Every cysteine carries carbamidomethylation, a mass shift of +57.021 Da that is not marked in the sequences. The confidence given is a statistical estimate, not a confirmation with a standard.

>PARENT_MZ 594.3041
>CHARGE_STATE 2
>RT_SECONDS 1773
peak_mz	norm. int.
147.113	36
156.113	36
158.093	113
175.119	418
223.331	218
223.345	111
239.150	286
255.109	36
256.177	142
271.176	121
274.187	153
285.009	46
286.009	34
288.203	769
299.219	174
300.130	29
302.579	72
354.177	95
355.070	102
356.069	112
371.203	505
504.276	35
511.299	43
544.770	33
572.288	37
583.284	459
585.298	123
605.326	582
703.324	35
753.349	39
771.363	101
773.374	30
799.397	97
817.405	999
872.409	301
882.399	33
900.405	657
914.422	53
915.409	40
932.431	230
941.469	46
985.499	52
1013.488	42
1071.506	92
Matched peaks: 158.093 y1-NH3; 175.119 y1; 239.150 b2-NH3; 256.177 b2; 271.176 y2-NH3; 288.203 y2; 354.177 b3-NH3; 371.203 b3; 504.276 y4; 544.770 y9++; 583.284 b5; 585.298 precursor-H2O++; 605.326 y5; 703.324 y6-NH3; 753.349 b7-H2O; 771.363 b7; 799.397 y7-H2O; 817.405 y7; 872.409 a8; 882.399 b8-H2O; 900.405 b8; 914.422 y8-H2O; 915.409 y8-NH3; 932.431 y8; 985.499 a9; 1013.488 b9; 1071.506 y9-NH3
What it could be:
  VRDPDTSELR | 0.99
Molecular formula: C48H82N16O19; Monoisotopic mass: 1186.5942 Da; Share of listed intensity explained: 83%; Bond coverage: 8 of 9; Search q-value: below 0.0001; Source protein: Amine oxidase (KK1_015779, A0A151SZV1); Location: 333-342; Order not shown by the fragments: P4-D5

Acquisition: Organism of origin: Cajanus cajan. Conditions of this sample: material: leaf. Enzymatic digestion was performed using trypsin. Instrument | Q Exactive HF.